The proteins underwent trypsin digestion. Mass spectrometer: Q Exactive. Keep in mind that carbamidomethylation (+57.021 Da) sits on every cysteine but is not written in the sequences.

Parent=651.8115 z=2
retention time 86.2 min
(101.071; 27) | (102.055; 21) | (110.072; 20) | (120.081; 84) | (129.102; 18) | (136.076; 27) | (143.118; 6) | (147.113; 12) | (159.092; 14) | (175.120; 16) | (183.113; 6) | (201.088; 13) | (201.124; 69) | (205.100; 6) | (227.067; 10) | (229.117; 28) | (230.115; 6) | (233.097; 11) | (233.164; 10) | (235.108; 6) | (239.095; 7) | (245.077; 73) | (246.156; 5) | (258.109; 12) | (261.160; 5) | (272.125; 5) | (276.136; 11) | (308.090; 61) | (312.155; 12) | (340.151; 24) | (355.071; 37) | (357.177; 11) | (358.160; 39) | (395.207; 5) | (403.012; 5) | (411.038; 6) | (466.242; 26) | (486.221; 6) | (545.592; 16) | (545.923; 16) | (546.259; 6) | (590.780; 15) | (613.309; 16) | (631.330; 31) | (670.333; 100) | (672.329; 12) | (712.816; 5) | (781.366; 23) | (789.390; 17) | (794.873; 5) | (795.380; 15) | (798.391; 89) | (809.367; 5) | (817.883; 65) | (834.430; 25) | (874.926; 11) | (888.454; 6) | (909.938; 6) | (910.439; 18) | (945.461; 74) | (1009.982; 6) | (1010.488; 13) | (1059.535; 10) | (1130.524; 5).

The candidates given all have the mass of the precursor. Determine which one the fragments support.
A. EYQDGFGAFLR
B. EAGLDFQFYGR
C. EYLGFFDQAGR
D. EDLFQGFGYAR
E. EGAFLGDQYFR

D (EDLFQGFGYAR).

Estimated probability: 99%
Peak identities:
  101.071 Q immonium
  102.055 a1
  120.081 F immonium
  136.076 Y immonium
  175.120 y1
  201.124 internal DL-CO
  227.067 b2-H2O
  229.117 internal DL
  233.164 internal LF-CO
  235.108 internal YA
  245.077 b2
  246.156 y2
  261.160 internal LF
  276.136 internal FQ
  340.151 b3-H2O
  358.160 b3
  466.242 y4
  613.309 y5
  670.333 y6
  781.366 y7-NH3
  798.391 y7
  945.461 y8